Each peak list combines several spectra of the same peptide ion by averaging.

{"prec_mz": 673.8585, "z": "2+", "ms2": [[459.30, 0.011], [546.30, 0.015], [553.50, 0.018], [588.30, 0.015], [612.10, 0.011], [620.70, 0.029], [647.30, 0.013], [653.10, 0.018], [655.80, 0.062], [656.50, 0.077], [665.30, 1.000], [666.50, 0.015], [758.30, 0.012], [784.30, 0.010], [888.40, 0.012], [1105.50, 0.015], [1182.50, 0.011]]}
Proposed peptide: QLGC[Carbamidomethyl]GTALSSPKK (90%)
Calculated monoisotopic mass: 1345.7024 Da; Residues whose order the peaks leave open: Q1-L8, S9-K13
Explained peaks: {"parent-H2O 2+": 665.30, "y(5)": 546.30}

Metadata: Taxonomy: Gallus gallus. The fragments were produced by CID. The fragment scans are low resolution (about ±0.5 m/z).